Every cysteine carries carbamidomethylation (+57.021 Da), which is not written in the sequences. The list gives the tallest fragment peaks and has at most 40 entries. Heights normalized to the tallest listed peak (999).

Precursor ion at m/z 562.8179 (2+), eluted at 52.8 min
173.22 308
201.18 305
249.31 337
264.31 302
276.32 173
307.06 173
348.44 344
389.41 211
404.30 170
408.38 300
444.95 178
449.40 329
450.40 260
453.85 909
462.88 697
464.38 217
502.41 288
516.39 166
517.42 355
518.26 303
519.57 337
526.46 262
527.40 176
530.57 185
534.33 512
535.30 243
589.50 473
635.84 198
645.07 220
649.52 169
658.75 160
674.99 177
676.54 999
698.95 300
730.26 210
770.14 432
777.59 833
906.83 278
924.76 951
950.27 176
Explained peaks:
276.32,y2+
389.41,y3+
502.41,y4+
589.50,y5+
676.54,y6+
777.59,y7+
924.76,y8+
462.88,y8++
519.57,y9++
201.18,b2+
348.44,b3+
449.40,b4+
173.22,a2+
Peptide call: SLFTSSLITR - 0.99
PTMs: none
Chemical formula: C50H85N13O16
Monoisotopic mass: 1123.6237 Da
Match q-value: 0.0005
Protein's organism: Drosophila melanogaster
Order not shown by the fragments: T9-R10

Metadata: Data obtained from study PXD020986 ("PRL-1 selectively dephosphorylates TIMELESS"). Species sampled: Drosophila melanogaster. The sample: strain: S2; material: cells, immunoprecipitated gel band. Digestion of the proteins employed trypsin. Acquired on LTQ Orbitrap Elite with CID. Fragment tolerance: 0.5 m/z.